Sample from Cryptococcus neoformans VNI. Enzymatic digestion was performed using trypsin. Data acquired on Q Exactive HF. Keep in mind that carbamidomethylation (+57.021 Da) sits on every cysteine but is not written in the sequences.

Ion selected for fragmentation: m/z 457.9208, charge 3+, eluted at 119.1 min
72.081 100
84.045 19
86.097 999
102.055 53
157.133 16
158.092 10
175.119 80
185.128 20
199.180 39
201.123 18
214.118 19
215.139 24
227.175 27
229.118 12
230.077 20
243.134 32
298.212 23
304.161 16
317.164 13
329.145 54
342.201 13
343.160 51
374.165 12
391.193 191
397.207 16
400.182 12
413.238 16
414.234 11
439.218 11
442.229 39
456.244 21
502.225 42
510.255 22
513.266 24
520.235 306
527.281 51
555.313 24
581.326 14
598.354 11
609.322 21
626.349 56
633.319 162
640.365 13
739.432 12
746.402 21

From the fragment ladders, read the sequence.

With m/z 457.9208 and charge 3+, the precursor has a neutral mass of 1370.741 Da.

y ions read from the C-terminal end; the starting point is water plus a proton (19.018):
y1 175.119: +156.101 = R
y2 304.161: +129.042 = E
y3 391.193: +87.032 = S
y4 520.235: +129.042 = E
y5 633.319: +113.084 = L/I
y6 746.402: +113.083 = L/I
The gap from the last y ion to the whole peptide (MH+) is 625.35, which corresponds to an unassigned stretch

b series, reading in from the N-terminus, initial value a proton (1.007):
b2 214.118: +213.111 = maybe G + R, or N + V; order not shown
b3 329.145: +115.027 = D
b4 442.229: +113.084 = L/I
b5 555.313: +113.084 = L/I
b6 626.349: +71.036 = A
b7 739.432: +113.083 = L/I

What the steps support is <gap 213.111>DLLALLESER; they leave the rest open. Each L may be isoleucine.

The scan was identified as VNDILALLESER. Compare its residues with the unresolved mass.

VN accounts for the 213.111 gap (calc. 213.111).
The whole peptide comes to 1370.741 Da, against 1370.741 measured.

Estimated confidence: very strong, 99%
Peak labels: 86.097 -> Imm-L/I, 520.235 -> y(4)+, 391.193 -> y(3)+, 633.319 -> y(5)+, 72.081 -> Imm-V, 175.119 -> y(1)+, 626.349 -> b(6)+, 329.145 -> b(3)+, 102.055 -> Imm-E, 343.160 -> internal-NDI, 502.225 -> y(4)-H2O+, 199.180 -> internal-IL-CO, 442.229 -> b(4)+, 243.134 -> internal-LE, 227.175 -> internal-IL, 555.313 -> b(5)+, 215.139 -> internal-LE-CO, 298.212 -> internal-ILA, 746.402 -> y(6)+, 609.322 -> b(6)-NH3+, 456.244 -> internal-NDIL, 230.077 -> internal-ND, 185.128 -> internal-LA, 214.118 -> b(2)+, 84.045 -> Imm-E-H2O, 201.123 -> internal-DI-CO, 304.161 -> y(2)+, 157.133 -> internal-LA-CO, 413.238 -> internal-DILA, 342.201 -> internal-DIL, 317.164 -> y(5)++, 739.432 -> b(7)+, 229.118 -> internal-DI, 374.165 -> y(3)-NH3+, 414.234 -> a(4)+, 598.354 -> a(6)+, 158.092 -> y(1)-NH3+